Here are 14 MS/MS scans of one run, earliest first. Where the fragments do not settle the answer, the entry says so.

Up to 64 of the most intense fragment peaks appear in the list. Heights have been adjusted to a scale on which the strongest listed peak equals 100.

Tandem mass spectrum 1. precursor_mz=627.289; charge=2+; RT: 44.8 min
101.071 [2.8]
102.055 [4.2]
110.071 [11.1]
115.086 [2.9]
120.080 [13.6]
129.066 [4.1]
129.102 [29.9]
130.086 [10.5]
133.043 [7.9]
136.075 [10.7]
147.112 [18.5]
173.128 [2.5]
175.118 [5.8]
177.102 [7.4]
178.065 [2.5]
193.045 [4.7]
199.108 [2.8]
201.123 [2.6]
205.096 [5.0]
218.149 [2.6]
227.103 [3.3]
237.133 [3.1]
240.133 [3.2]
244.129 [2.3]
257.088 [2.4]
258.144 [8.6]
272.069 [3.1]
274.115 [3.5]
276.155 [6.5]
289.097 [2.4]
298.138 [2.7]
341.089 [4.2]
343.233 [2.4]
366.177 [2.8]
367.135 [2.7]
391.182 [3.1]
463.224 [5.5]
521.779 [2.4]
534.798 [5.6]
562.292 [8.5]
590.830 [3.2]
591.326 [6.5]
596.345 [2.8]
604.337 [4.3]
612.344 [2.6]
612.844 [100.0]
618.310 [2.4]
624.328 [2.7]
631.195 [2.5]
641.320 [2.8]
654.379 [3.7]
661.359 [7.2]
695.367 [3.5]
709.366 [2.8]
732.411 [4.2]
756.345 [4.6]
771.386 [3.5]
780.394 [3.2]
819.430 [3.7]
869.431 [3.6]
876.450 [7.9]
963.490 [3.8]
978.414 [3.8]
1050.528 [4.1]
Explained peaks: imm. Q (101.071); imm. E (102.055); imm. H (110.071); y1-H2O (129.102); y1-NH3 (130.086); y1 (147.112); b2 (257.088); y2-H2O (258.144); y2 (276.155); b3-H2O (367.135); y3 (391.182); y5 (641.320); y6 (756.345); y7 (869.431); b8 (978.414)
Sequences that fit:
1) (fo)-NNQIDHIDEK [0.90]

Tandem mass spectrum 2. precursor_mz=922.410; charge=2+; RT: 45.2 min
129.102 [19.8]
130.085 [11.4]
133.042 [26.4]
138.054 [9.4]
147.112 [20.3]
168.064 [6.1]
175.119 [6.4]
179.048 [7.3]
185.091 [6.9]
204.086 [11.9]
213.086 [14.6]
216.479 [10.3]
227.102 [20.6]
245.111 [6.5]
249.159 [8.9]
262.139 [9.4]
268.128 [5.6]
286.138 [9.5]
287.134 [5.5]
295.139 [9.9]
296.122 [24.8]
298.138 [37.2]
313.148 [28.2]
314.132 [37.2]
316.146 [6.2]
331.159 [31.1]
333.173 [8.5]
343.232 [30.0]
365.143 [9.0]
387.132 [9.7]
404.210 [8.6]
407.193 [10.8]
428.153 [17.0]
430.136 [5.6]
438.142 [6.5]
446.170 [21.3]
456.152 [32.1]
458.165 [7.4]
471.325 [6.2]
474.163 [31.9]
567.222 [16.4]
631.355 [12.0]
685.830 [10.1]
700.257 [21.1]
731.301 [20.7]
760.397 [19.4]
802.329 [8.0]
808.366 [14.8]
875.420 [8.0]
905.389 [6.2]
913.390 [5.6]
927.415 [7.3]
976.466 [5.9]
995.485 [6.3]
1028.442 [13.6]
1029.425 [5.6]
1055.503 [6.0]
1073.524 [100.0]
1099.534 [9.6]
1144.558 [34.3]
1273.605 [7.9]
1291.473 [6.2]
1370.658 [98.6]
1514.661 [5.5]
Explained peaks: y1-H2O (129.102); y1-NH3 (130.085); imm. C(cam) (133.042); y1 (147.112); a2 (185.091); b2 (213.086); int PE (227.102); a3 (286.138); b3-H2O (296.122); int PEA (298.138); b3 (314.132); y3 (343.232); int C(cam)PE (387.132); a4 (446.170); b4-H2O (456.152); int C(cam)PEA (458.165); y4 (471.325); b4 (474.163); y5 (631.355); y12^2 (685.830); b6 (700.257); int PTDEC(cam)K (731.301); y6 (760.397); y7 (875.420); y8 (976.466); y9-H2O (1055.503); y9 (1073.524); y10 (1144.558); y11 (1273.605); y12 (1370.658)
Sequences that fit:
1) (+26)-EGTC(cam)PEAPTDEC(cam)KPVK [0.90]

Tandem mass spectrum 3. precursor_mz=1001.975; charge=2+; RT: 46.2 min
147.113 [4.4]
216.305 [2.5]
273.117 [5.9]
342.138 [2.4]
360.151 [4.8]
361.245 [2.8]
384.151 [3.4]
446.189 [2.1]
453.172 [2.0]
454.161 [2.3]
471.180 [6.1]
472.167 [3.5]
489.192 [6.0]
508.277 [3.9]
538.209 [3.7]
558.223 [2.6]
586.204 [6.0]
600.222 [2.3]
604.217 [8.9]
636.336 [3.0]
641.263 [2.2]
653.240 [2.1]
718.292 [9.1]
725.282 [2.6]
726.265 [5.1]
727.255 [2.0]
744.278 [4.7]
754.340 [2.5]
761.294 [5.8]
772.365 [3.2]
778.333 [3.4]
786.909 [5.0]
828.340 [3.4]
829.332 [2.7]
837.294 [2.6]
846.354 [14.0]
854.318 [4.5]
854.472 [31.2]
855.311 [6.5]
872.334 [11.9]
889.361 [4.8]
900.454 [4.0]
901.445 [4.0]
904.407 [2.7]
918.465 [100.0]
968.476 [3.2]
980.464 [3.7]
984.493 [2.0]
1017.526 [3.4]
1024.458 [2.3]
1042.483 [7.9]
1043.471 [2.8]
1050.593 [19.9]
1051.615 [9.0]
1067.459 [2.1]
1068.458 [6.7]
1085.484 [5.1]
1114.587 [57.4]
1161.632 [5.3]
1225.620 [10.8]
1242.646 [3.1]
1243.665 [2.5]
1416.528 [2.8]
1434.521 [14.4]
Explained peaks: y1 (147.113); b3 (273.117); b4-H2O (342.138); b4 (360.151); y3 (361.245); b5-H2O (471.180); b5-NH3 (472.167); b5 (489.192); y4 (508.277); b6-H2O (586.204); b6 (604.217); y5 (636.336); b7-NH3 (744.278); b7 (761.294); y8-CH4SO (854.472); b8-NH3 (872.334); b8 (889.361); y8-H2O (900.454); y8-NH3 (901.445); y8 (918.465); y9 (1017.526); y10-CH4SO (1050.593); b10-H2O (1067.459); b10-NH3 (1068.458); b10 (1085.484); y10 (1114.587); y11-NH3 (1225.620); y11 (1242.646)
Sequences that fit:
1) SGQSEDR(cit)QPVPGQQM(ox)TLK [0.90]

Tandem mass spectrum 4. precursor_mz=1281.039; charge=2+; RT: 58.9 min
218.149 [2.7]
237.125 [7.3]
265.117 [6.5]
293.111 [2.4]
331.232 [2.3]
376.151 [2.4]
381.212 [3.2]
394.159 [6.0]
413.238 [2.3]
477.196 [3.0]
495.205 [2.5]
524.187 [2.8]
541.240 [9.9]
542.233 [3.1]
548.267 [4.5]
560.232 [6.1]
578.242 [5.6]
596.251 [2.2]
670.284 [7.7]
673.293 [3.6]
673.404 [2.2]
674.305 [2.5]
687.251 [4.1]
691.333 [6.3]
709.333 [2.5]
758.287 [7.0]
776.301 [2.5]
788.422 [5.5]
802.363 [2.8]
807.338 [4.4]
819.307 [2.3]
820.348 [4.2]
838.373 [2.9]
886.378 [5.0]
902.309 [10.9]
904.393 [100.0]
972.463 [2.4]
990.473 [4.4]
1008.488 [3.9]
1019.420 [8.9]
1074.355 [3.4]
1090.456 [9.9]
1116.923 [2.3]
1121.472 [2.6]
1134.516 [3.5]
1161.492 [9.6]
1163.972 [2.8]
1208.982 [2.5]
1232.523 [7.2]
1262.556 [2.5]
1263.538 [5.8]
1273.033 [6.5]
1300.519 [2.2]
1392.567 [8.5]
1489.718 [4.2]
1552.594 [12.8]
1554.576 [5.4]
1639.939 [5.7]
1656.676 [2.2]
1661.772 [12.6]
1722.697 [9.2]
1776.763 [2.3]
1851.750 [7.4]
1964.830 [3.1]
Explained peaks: none made
Sequences that fit: none found

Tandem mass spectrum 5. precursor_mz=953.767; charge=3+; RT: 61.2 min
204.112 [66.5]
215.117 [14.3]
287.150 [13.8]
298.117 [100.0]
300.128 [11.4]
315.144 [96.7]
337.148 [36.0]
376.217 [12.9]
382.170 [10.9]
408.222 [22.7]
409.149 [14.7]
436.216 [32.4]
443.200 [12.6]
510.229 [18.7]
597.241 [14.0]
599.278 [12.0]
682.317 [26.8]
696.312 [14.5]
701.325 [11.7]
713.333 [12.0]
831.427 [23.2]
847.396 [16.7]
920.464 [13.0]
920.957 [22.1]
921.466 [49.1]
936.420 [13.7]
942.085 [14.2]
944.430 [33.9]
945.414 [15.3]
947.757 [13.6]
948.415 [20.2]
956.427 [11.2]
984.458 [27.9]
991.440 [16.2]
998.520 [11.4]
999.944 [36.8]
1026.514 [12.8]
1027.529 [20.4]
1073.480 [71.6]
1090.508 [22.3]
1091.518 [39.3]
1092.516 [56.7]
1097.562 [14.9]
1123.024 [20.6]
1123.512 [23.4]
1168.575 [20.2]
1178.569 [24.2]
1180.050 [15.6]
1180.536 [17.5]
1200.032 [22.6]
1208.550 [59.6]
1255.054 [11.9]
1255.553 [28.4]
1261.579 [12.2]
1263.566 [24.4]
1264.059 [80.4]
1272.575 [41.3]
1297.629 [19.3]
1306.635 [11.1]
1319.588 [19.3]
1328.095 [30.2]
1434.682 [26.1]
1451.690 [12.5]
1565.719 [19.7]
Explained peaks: a2 (287.150); b2-NH3 (298.117); b2 (315.144); y3 (376.217); b5-H2O (597.241); b6-H2O (696.312); y6 (847.396); prec-H2O^3 (947.757); b8 (948.415); y15^2 (956.427); y7 (984.458); y16-NH3^2 (991.440); y16^2 (999.944); y17^2 (1073.480); y18^2 (1123.024); y9 (1168.575); y20-NH3^2 (1200.032); y20^2 (1208.550); y21-H2O^2 (1264.059); y10 (1297.629); y22-H2O^2 (1328.095); y11 (1434.682); y12 (1565.719)
Sequences that fit:
1) WQEGNVFSC(cam)SVMHEALHNH(cam)YTQK [0.65]
2) WQEGNVFSC(cam)SVMHEALH(cam)NHYTQK [0.05]

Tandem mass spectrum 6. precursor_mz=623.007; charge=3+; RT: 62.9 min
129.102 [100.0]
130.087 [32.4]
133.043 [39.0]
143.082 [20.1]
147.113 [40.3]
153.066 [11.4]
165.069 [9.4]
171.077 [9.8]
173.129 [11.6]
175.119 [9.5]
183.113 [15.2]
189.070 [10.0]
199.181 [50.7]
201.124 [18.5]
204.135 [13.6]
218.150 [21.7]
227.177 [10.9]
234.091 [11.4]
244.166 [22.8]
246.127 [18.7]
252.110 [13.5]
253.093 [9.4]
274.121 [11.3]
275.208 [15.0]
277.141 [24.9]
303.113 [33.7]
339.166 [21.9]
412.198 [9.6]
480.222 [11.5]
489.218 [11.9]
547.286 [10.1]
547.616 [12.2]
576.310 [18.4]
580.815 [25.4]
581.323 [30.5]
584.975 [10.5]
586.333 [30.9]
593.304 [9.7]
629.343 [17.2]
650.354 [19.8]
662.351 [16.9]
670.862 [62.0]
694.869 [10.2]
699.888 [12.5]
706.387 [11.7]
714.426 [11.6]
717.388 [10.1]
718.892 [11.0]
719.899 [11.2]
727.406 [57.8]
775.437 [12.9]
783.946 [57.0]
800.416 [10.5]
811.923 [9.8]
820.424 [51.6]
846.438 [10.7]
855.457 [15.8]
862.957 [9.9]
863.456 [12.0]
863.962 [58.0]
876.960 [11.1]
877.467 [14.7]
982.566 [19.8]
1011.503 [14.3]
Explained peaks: y1-H2O (129.102); y1-NH3 (130.087); y1 (147.113); a2 (199.181); y2-NH3 (201.124); y2 (218.150); b2 (227.177); int GGH (252.110); int PWQ (412.198); y10^2 (581.323); y5 (629.343); b7 (706.387); y15-H2O^2 (811.923); y7 (863.456); y16^2 (877.467)
Sequences that fit:
1) ILGGHLDAK(me3)GSFPWQAK [0.35]

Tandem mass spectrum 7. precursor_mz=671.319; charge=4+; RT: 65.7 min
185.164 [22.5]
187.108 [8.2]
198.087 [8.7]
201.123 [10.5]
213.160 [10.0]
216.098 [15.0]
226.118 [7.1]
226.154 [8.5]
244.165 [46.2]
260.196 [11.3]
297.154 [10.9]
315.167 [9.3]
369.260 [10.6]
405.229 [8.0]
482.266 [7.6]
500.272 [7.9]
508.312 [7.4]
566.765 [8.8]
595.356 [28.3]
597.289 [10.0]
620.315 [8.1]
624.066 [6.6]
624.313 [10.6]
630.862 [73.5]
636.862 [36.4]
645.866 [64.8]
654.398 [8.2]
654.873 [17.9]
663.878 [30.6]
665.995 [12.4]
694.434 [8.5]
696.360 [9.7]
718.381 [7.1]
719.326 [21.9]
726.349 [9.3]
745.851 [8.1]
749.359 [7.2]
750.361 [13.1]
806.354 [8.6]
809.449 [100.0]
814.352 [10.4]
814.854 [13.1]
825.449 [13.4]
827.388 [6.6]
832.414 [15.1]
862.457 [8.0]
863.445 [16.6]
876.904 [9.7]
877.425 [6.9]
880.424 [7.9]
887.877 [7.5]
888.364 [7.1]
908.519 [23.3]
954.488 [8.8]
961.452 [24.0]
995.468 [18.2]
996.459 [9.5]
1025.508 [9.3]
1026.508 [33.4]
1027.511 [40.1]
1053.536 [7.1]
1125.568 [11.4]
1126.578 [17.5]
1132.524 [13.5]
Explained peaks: none made
Sequences that fit: unassigned

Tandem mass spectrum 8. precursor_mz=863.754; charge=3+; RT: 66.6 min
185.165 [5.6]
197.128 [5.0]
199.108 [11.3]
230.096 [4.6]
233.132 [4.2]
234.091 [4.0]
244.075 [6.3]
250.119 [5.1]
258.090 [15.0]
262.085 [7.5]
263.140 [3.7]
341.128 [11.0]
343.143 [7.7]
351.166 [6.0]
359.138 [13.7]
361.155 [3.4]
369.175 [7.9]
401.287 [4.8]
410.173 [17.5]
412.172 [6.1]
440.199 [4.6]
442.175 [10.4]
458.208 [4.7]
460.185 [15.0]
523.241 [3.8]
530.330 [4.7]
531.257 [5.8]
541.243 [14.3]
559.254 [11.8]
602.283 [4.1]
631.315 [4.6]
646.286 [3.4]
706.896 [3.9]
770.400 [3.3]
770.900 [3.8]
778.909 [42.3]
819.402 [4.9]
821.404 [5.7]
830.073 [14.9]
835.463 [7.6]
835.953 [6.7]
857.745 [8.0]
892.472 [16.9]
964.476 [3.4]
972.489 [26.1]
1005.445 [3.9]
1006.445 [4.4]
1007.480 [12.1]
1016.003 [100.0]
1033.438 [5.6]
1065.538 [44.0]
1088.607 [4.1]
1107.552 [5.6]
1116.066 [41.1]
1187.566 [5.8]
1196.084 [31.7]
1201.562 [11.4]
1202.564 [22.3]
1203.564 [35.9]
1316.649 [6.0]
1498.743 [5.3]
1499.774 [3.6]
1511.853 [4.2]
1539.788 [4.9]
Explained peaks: none made
Sequences that fit: no reliable match

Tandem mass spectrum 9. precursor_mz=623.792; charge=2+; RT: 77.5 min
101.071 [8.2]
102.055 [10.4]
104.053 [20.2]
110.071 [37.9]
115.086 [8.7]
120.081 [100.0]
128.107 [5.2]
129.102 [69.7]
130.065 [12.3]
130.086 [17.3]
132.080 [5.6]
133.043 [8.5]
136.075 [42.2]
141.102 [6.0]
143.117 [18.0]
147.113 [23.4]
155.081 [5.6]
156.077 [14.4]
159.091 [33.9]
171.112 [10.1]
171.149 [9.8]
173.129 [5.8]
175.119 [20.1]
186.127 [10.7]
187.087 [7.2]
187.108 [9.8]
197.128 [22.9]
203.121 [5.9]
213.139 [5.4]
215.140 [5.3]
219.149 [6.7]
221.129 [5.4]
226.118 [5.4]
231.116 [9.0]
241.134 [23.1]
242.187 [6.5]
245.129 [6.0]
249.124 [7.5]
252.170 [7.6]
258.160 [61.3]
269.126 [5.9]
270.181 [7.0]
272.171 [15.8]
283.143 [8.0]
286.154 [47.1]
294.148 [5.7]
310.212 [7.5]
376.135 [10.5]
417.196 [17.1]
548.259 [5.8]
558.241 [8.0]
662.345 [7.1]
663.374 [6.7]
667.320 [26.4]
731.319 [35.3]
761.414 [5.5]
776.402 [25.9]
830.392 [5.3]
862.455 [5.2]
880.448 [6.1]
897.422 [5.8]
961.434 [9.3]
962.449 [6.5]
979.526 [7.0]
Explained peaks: imm. M (104.053); imm. H (110.071); y1 (156.077); imm. W (159.091); a2 (258.160); b2 (286.154); int PMM(ox) (376.135); b3 (417.196); y6-CH4SO (667.320); y6 (731.319); y7 (830.392); y8 (961.434)
Sequences that fit:
1) WVMVPMM(ox)SLH [0.35]
2) WVMVPM(ox)MSLH [0.25]

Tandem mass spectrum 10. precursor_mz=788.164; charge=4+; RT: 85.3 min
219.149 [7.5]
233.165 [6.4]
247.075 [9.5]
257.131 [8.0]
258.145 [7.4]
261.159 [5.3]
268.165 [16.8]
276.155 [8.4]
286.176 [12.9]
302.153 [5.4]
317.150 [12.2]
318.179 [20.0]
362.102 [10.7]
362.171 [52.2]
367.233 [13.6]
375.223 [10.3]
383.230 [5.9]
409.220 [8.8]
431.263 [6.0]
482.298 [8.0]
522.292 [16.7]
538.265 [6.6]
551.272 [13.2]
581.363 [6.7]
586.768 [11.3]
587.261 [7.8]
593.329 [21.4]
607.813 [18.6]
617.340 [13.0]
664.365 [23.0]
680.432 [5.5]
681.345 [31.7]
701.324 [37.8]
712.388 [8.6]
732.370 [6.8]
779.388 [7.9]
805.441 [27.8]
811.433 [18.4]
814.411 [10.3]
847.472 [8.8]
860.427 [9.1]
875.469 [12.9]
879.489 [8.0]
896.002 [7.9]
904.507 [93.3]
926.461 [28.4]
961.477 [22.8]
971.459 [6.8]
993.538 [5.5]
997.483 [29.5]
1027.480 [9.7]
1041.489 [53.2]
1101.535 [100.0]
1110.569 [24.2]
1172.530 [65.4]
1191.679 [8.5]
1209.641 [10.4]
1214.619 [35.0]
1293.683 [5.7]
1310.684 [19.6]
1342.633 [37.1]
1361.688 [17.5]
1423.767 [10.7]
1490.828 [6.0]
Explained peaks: y2-NH3 (247.075); y8 (993.538)
Sequences that fit:
1) WTQAVHC(cam)ARNIVLSFM(ox)LLLLLLNYNM [0.35]

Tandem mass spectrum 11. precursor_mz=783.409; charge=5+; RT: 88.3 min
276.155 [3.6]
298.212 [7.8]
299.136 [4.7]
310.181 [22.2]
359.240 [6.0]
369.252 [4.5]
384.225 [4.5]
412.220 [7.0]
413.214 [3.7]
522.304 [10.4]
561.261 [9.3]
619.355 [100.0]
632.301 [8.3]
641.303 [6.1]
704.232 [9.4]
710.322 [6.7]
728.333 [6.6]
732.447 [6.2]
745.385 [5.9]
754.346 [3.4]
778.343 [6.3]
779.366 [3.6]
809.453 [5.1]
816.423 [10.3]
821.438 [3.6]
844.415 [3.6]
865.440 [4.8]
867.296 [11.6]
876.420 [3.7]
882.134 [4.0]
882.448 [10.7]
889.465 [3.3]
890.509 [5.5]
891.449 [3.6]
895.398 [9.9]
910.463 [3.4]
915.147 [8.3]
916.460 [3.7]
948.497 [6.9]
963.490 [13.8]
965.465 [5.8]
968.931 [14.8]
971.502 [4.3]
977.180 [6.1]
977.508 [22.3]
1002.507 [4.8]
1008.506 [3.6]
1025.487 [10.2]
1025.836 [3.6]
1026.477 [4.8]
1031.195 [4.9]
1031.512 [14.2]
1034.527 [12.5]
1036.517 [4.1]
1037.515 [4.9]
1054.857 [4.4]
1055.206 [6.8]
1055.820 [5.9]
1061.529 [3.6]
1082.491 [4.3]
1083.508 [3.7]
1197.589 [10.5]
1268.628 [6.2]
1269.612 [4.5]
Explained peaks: y5^2 (310.181); y3 (359.240); y4 (522.304); y5 (619.355); b6 (641.303); b7-H2O (710.322); b7 (728.333); b23^3 (865.440); y8 (890.509); b27^3 (1008.506); b28^3 (1037.515)
Sequences that fit:
1) EGFGHLSPTGTTEFWLGNEK(me3)IHLISTQSAIPYALR [0.25]

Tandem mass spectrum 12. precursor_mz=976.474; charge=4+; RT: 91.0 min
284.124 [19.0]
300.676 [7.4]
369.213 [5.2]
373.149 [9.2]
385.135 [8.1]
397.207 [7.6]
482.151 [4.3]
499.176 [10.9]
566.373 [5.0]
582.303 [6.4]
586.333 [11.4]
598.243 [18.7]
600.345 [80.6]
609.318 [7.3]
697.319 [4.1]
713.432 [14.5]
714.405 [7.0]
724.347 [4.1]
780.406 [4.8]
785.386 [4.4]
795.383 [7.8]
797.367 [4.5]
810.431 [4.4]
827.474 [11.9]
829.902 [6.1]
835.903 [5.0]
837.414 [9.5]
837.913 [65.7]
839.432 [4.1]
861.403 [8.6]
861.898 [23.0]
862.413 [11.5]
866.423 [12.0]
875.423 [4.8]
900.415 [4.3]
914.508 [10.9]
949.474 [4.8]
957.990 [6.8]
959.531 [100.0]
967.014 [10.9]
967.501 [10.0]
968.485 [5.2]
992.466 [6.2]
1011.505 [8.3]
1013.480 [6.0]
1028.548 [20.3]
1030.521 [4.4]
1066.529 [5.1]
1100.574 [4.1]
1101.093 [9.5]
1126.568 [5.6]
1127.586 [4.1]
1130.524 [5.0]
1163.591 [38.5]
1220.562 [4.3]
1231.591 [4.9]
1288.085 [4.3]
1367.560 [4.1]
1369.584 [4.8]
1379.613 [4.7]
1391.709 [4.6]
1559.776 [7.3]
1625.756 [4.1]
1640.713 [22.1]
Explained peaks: y5^2 (300.676); b3 (385.135); b4-NH3 (482.151); b4 (499.176); b5 (598.243); y5 (600.345); b6 (697.319); y6 (713.432); y7 (827.474); y15-NH3^2 (866.423); y8 (914.508); y9 (1028.548); b23-H2O^2 (1379.613); y24-H2O^2 (1391.709)
Sequences that fit:
1) (+26)-DNENVVNEYSSELEKHQLYIDETVNSNIPTNLR [0.35]

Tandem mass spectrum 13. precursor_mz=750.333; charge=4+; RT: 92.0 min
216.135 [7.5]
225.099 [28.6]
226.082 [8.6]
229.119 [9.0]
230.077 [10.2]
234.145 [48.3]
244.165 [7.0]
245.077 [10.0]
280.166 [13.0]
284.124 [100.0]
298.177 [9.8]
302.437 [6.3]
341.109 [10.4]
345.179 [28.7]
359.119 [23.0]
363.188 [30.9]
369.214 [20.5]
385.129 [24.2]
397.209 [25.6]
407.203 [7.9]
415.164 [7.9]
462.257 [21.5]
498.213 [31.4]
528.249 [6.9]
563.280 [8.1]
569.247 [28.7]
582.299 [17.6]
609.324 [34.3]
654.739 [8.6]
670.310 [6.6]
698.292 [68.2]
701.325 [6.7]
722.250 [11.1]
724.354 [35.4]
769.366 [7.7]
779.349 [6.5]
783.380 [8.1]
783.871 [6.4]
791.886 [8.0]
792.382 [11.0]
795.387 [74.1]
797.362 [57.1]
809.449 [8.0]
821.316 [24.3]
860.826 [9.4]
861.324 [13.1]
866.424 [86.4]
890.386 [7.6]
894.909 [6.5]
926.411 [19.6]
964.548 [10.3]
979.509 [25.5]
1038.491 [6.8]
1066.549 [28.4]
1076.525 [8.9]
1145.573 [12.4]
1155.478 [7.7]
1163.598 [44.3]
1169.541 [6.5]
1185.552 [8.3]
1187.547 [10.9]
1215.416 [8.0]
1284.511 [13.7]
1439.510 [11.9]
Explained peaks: y2-H2O (216.135); b2 (225.099); int EV (229.119); y2 (234.145); int LPS-H2O (280.166); int PAD (284.124); int LPS (298.177); y3-H2O (345.179); y3 (363.188); int PSLA (369.214); b3 (385.129); int PADL (397.209); int MPAD (415.164); y4 (462.257); b4 (498.213); b5 (569.247); y11^2 (582.299); y5 (609.324); b11^2 (654.739); b6 (698.292); y6 (724.354); a7 (769.366); b7-H2O (779.349); y7 (795.387); b7 (797.362); y8 (866.424); b8 (926.411); y9 (979.509); y10 (1066.549); y11-H2O (1145.573); y11 (1163.598); b12 (1439.510)
Sequences that fit:
1) SHC(cam)IAEVENDEMPADLPSLAADFVESK with an aluminium ion in place of three protons (+23.958 Da); the site is not settled [0.90]

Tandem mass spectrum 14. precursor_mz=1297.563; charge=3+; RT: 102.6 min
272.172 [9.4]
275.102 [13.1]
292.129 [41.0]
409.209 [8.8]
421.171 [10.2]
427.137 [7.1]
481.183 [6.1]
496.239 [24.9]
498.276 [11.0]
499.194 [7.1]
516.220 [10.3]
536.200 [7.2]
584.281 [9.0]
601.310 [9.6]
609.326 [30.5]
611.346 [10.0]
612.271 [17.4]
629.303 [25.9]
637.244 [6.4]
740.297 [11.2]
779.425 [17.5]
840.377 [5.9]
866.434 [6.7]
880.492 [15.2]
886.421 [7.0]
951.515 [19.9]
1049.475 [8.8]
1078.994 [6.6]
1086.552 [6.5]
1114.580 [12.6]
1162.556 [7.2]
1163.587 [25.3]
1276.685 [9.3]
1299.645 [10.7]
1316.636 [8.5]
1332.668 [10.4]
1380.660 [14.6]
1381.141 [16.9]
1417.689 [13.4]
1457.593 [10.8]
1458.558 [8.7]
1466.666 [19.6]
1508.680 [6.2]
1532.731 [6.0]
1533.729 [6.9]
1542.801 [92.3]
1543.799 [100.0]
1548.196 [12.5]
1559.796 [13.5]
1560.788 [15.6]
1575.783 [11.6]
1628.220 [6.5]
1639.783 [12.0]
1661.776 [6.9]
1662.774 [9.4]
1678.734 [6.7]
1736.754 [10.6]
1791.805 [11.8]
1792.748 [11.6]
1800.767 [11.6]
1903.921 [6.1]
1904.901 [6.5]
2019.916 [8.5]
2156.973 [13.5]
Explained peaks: b2-NH3 (275.102); b2 (292.129); y3 (409.209); b3 (421.171); y4 (496.239); b4 (536.200); y5 (609.326); b5 (637.244); y7 (779.425); y8 (880.492); y9 (951.515); y10 (1114.580); y11-NH3 (1299.645); y11 (1316.636); y12 (1417.689); y13 (1532.731); y13 13C (1533.729); y14 (1661.776); y14 13C (1662.774); y16 (1903.921)
Sequences that fit:
1) YQEDTC(cam)YGDAGSAFAVHDLEEDTW(ox)YATGILSFDK [0.40]

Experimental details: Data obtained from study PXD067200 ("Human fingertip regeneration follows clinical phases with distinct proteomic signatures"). Species of origin: Homo sapiens. Recorded for this sample: material: wound fluid; clinical group: fingertip amputation wound; treatment: silicone finger cap. Enzyme used for proteolysis: trypsin. Instrument = Q Exactive HF.